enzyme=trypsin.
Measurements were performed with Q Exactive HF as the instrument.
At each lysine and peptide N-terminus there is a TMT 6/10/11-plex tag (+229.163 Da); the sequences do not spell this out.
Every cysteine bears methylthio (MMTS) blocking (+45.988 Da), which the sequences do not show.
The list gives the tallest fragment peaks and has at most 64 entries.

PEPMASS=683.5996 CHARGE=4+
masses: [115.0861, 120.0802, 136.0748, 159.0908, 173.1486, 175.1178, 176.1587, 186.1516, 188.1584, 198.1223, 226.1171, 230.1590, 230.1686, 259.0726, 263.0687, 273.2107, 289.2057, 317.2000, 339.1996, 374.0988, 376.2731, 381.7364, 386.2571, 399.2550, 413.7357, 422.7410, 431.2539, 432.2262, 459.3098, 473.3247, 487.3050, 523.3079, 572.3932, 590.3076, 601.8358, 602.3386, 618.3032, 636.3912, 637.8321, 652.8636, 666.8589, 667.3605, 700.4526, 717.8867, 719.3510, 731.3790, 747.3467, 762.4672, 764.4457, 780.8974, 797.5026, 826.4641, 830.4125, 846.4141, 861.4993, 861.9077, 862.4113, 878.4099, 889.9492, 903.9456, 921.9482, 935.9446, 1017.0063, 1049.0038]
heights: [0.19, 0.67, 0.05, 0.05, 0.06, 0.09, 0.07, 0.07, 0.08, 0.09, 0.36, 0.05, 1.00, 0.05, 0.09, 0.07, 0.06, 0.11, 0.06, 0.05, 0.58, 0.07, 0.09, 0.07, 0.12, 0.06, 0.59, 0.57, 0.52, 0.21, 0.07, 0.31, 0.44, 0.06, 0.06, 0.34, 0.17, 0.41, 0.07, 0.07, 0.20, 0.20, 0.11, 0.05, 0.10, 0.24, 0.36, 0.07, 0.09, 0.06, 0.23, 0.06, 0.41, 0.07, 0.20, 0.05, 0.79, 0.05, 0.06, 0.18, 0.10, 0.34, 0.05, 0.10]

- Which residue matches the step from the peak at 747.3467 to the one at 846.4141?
  The gap is 99.0674, which matches valine (V), residue mass 99.0684.

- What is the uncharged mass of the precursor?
  Take the m/z, subtract 1.00728, multiply what remains by 4, and you get 2730.369 Da.

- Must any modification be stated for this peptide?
  The answer is yes: oxidation on M9 and oxidation on M15.

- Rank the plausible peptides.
  SDWEVKEEM(ox)DFPQLM(ox)K, 99%

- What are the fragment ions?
  imm. F	120.08
imm. W	159.09
PQ-CO internal	198.12
PQ internal	226.12
intact tag	230.17
M(ox)D internal	263.07
a1	289.21
b1	317.20
PQL internal	339.20
y1	376.27
y5-CH4SO++	399.26
y5-NH3++	422.74
y5++	431.25
b2	432.23
y2-CH4SO	459.31
KE internal	487.31
y2	523.31
y3-CH4SO	572.39
a3	590.31
b6++	602.34
b3	618.30
y3	636.39
b7++	666.86
b7++ isotope	667.36
y4-CH4SO	700.45
a4	719.35
b8++	731.38
b4	747.35
y4	764.45
y5-CH4SO	797.50
b5	846.41
y5	861.50
b10++	862.41
b11++	935.94

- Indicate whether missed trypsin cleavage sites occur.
  Count: 1. Location: after K6.

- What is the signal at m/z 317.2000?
  That peak, m/z 317.2000, is b1: the first residue (S), charge 1+.

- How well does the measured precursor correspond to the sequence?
  The deviation from the calculated m/z of 683.6036 is -5.9 ppm.

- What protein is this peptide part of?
  Eukaryotic translation initiation factor 3 subunit D (Eif3d, O70194, Mus musculus), residues 166 to 181 (shared; other genes: 2).